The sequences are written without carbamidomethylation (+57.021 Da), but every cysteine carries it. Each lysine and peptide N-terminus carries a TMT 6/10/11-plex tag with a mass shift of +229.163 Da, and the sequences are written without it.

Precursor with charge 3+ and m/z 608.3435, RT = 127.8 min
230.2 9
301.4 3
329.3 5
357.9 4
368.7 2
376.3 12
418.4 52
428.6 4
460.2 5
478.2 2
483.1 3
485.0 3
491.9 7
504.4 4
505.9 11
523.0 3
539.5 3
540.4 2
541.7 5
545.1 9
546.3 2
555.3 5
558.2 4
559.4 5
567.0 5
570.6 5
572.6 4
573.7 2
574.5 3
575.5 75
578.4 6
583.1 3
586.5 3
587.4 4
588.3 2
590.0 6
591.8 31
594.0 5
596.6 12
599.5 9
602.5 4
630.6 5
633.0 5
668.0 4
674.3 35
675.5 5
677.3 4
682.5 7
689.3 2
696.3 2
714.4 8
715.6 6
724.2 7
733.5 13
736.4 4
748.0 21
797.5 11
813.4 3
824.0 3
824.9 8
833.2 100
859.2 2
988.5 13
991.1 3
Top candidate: VMVDANEVPIQK with a sodium ion in place of a proton (+21.982 Da) (unlocalised) - fairly high
Protein: Glycine amidinotransferase, mitochondrial (GATM, P50440)
Residues: 370-381
Protein's organism: Homo sapiens
Measured neutral mass: 1822.009 Da
Interpreted peaks: 376.3 is y1; 504.4 is y2; 714.4 is y4; 813.4 is y5; 575.5 is y8++; 633.0 is y9++; 682.5 is y10++; 748.0 is y11++; 329.3 is b1; 460.2 is b2; 559.4 is b3; 674.3 is b4; 505.9 is b7++; 599.5 is y3-H2O; 675.5 is b4 isotope

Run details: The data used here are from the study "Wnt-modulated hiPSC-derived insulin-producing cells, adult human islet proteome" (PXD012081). Sample from Homo sapiens. The sample: run type: fraction series; material: hiPSC-derived pancreatic endocrine cells and adult pancreatic islets (mixed in TMT pool); extract: basic pH reversed-phase peptide fraction. Proteins were proteolysed with trypsin. Instrument used: Orbitrap Fusion. Fragmentation used: CID. Expect fragment mass errors of up to 0.5 m/z.